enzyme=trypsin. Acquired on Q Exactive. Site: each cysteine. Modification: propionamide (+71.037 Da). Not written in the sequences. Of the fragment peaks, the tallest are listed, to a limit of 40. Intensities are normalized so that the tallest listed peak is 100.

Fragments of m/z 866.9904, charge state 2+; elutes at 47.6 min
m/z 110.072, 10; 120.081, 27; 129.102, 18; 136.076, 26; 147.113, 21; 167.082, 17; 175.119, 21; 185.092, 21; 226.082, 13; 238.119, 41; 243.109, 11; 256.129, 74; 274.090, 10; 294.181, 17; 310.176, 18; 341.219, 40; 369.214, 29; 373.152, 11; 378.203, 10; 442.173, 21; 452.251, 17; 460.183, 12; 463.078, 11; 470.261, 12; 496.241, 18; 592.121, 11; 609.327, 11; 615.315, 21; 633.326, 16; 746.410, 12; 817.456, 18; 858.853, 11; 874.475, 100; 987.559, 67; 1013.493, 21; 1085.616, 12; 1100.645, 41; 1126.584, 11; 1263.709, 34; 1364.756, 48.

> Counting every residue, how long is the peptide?
Number of residues: 17.

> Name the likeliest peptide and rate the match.
PSAITYLLGSNATAVVR, probability 99%

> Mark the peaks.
{"175.119": "y1", "817.456": "y8", "874.475": "y9", "987.559": "y10", "1100.645": "y11", "1263.709": "y12", "1364.756": "y13", "185.092": "b2", "256.129": "b3", "369.214": "b4", "470.261": "b5", "633.326": "b6", "746.410": "b7", "167.082": "b2-H2O", "238.119": "b3-H2O", "452.251": "b5-H2O", "615.315": "b6-H2O", "341.219": "a4", "378.203": "internal ITY", "136.076": "immonium Y"}

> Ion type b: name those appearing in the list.
b2, b3, b4, b5, b6 and b7.

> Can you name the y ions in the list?
y1, y8, y9, y10, y11, y12 and y13.

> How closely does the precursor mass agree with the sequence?
The error is +8.3 ppm relative to the theoretical m/z of 866.9832.